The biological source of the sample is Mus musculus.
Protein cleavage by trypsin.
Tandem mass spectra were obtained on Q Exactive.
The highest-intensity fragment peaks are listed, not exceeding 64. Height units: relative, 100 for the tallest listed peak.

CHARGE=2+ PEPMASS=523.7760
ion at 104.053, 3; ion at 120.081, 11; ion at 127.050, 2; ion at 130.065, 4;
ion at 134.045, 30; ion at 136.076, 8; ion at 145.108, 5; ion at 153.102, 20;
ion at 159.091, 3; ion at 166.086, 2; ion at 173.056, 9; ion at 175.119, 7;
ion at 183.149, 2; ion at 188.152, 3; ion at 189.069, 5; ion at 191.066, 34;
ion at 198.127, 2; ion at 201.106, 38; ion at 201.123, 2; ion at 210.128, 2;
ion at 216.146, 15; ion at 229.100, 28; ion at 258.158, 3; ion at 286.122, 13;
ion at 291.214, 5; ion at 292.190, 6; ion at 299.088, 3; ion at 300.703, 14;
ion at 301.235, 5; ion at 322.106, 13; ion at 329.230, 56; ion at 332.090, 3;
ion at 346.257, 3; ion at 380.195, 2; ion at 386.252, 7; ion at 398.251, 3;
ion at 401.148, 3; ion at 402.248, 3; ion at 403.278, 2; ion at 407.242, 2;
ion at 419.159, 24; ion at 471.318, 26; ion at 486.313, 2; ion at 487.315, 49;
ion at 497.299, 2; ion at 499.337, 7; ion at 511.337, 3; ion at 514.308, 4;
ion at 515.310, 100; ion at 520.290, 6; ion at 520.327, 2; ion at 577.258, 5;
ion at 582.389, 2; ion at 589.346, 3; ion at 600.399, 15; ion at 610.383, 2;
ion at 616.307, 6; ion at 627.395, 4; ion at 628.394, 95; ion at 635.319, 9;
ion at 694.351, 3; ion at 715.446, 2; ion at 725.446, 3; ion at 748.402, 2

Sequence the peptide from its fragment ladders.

Charge 2+ and m/z 523.7760 put the neutral mass of the precursor at 1045.537 Da.

Take water plus a proton (19.018) as the start and read the y series from the C-terminus:
y1 134.045: +115.027 = D
y2 191.066: +57.021 = G
y3 322.106: +131.040 = M
y4 419.159: +97.053 = P
MH+ exceeds the last y ion by 627.39, corresponding to a stretch that the mass alone does not identify

Here is the b series, read from the N-terminus and starting from a proton (1.007):
b1 216.146: +215.139 = A with the terminal +144.10
b2 329.230: +113.084 = L/I
b3 515.310: +186.080 = W
b4 628.394: +113.084 = L/I
b5 725.446: +97.052 = P
Gap from the last b ion to MH+ - H2O: 303.09 = a stretch that the mass alone does not identify

The matched sequence, (itraq4)-ALWLPMGD, has a theoretical mass of 1045.539 Da. Note that the steps do not separate L from I.

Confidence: high
Matched peaks: {"b3": 515.31, "b4": 628.39, "b2": 329.23, "a3": 487.32, "internal-PM-CO": 201.11, "y2": 191.07, "y1": 134.05, "internal-PM": 229.10, "y4": 419.16, "b1": 216.15, "a4": 600.40, "internal-PMG": 286.12, "y3": 322.11, "y2-H2O": 173.06, "a2": 301.24, "internal-MG": 189.07, "tag ion": 145.11, "Imm-W": 159.09, "b5": 725.45, "Imm-M": 104.05, "a1": 188.15, "y4-H2O": 401.15, "b4-H2O": 610.38, "b3-H2O": 497.30}